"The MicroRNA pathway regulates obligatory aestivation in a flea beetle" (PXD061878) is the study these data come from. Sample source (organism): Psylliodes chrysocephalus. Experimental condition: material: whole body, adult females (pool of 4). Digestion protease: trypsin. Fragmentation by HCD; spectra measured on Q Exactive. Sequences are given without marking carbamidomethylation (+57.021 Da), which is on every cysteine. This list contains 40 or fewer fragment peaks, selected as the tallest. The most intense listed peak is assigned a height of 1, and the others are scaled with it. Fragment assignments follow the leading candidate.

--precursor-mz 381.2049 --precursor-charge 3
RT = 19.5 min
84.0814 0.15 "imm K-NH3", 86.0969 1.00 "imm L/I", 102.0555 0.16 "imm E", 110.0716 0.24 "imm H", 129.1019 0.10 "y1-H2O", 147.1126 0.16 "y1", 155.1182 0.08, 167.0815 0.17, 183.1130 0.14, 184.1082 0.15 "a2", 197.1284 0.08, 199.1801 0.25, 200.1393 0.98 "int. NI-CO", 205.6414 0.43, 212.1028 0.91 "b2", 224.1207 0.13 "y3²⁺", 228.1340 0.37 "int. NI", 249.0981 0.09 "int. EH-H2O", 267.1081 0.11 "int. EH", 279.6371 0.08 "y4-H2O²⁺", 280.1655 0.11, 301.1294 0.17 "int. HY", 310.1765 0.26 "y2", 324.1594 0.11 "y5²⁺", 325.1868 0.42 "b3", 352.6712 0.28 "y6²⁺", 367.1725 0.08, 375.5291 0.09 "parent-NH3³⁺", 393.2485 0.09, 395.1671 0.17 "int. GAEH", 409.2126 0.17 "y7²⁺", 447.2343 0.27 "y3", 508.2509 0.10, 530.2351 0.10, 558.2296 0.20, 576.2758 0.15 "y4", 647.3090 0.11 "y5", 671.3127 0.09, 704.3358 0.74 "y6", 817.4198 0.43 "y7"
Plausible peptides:
  PNIIGAEHYK - 99%
PTMs: none | Molecular formula: C52H80N14O15 | Calculated monoisotopic mass: 1140.5928 Da | Error: +0.1 ppm | Bond coverage: 8 of 9 | From protein: ATP synthase subunit beta (PSYICH_LOCUS10510, A0A9P0GE64) | Residues: 400-409 | Protein's organism: Psylliodes chrysocephalus | Cleavage: one end was not made by the enzyme | Residues whose order the peaks leave open: P1-N2